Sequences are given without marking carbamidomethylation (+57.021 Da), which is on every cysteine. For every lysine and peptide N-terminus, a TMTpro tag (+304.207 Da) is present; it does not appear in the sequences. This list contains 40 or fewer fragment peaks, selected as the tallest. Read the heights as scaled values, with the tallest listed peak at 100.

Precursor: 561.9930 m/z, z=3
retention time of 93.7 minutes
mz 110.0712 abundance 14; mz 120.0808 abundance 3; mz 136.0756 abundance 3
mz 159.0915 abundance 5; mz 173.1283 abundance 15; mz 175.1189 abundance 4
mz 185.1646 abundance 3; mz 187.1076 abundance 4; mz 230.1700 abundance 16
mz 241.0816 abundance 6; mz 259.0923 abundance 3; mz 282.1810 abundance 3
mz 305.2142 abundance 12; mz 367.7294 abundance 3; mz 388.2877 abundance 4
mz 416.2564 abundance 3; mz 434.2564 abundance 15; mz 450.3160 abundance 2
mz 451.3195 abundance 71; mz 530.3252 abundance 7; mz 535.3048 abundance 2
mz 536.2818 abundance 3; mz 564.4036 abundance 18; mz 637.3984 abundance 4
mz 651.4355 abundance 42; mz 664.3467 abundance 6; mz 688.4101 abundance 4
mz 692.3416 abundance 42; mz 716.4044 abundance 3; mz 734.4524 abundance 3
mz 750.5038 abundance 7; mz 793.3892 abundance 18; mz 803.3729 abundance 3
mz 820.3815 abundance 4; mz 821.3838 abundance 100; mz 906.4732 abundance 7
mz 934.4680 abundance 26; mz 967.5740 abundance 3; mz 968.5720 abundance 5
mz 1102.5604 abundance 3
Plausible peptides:
1) EEEELVSLK [99%]
PTMs: only the fixed ones | Calculated mass: 1682.9588 Da | Bond coverage: 7 of 8 | From protein: Troponin T, cardiac muscle (TNNT2, P45379)
Marked peaks:
  187.1076 int VS
  241.0816 int EE-H2O
  259.0923 int EE
  305.2142 intact tag
  434.2564 b1
  451.3195 y1
  535.3048 a2
  564.4036 y2
  651.4355 y3
  664.3467 a3
  692.3416 b3
  750.5038 y4
  793.3892 a4
  803.3729 b4-H2O
  821.3838 b4
  906.4732 a5
  934.4680 b5
  1102.5604 b7-H2O

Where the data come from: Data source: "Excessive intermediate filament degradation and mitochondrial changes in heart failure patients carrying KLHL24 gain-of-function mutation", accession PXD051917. Source organism: Homo sapiens. The protease here was trypsin. Fragment spectra were generated by HCD and measured on Orbitrap Exploris 480.